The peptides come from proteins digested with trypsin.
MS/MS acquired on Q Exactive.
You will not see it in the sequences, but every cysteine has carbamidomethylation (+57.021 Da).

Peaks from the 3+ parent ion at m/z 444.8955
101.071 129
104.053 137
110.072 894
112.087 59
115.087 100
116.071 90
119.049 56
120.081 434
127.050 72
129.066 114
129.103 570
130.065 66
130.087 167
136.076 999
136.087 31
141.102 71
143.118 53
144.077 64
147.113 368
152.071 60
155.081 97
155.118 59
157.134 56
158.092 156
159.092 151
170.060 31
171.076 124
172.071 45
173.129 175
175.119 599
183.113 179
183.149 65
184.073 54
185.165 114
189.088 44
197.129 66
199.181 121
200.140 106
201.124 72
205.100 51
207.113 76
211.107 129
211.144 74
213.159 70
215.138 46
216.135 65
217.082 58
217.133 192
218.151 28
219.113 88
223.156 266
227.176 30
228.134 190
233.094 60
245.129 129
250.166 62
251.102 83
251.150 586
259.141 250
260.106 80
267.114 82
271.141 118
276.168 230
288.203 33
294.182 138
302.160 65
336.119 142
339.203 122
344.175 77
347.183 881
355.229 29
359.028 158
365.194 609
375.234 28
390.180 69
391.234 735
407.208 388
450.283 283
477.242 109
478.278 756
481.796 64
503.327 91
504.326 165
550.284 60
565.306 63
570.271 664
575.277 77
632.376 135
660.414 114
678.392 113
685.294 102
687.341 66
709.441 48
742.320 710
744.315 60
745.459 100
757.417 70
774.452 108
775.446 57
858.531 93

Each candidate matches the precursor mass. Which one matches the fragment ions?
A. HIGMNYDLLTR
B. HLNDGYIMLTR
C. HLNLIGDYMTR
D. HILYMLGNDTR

Selected: C, HLNLIGDYMTR. Matched b and y ions by option: 3 for A, 4 for B, 9 for C and 3 for D.

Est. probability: 0.99
Labelled peaks: 104.053 imm(M), 110.072 imm(H), 112.087 imm(R-NH3), 136.076 imm(Y), 158.092 y1-NH3, 175.119 y1, 199.181 internal LI-CO, 200.140 internal LN-CO, 205.100 internal MT-CO, 223.156 a2, 227.176 internal LI, 228.134 internal LN, 233.094 internal MT, 251.150 b2, 259.141 y2-NH3, 276.168 y2, 336.119 internal GDY, 347.183 b3-H2O, 365.194 b3, 390.180 y3-NH3, 407.208 y3, 450.283 a4, 478.278 b4, 570.271 y4, 685.294 y5, 742.320 y6